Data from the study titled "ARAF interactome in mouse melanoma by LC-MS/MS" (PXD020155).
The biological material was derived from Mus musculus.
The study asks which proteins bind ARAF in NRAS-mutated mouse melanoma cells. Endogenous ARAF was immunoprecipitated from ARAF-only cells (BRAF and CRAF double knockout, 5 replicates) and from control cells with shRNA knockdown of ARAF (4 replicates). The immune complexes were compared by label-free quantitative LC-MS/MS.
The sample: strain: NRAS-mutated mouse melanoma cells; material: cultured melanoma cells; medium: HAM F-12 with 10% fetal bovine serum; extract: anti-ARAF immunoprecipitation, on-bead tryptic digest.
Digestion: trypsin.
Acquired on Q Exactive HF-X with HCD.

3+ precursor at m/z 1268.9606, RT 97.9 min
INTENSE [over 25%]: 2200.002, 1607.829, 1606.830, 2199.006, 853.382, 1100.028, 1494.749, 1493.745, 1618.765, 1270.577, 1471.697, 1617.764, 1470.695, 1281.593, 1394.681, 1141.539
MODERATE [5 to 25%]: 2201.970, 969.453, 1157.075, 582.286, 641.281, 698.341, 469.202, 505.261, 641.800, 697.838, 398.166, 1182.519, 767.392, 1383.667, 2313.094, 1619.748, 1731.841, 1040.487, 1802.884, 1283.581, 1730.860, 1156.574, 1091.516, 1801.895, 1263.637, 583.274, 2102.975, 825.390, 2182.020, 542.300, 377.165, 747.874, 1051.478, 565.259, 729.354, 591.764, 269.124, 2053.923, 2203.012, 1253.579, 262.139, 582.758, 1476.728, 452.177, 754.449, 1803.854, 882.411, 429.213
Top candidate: KYSGSSGWPTMVLVLPGNEALFSLETASDYVKDDK (confidence 99%)
Mods: none
Monoisotopic mass: 3803.8604 Da
Share of listed intensity explained: 84%
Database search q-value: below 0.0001
Measured neutral mass: 3803.860 Da
Order taken from the database: K1-W8, P9-T10, P16-E19, Y30-V31, D34-K35
Annotation:
y(2): 262.139
int PGN: 269.124
y(3): 377.165
int PGNE: 398.166
int PTMV: 429.213
int PGNEA: 469.202
y(4): 505.261
int PTMVL: 542.300
int PGNEAL: 582.286
b(11)-H2O++: 582.758
b(11)++: 591.764
b(13)++: 697.838
b(13)++ M+1: 698.341
y(6): 767.392
a(8): 825.390
b(8): 853.382
y(7): 882.411
y(8): 969.453
y(9): 1040.487
b(10): 1051.478
y(20)-NH3++: 1091.516
y(20)++: 1100.028
y(10): 1141.539
y(21)++: 1156.574
y(21)++ M+1: 1157.075
b(11): 1182.519
y(11): 1270.577
b(12): 1281.593
y(12): 1383.667
b(13): 1394.681
y(13): 1470.695
y(13) M+1: 1471.697
y(27)++: 1476.728
b(14): 1493.745
b(14) M+1: 1494.749
b(15): 1606.830
b(15) M+1: 1607.829
y(14): 1617.764
y(14) M+1: 1618.765
y(15): 1730.860
y(16): 1801.895
y(16) M+1: 1802.884
y(20)-NH3: 2182.020
y(20): 2199.006
y(20) M+1: 2200.002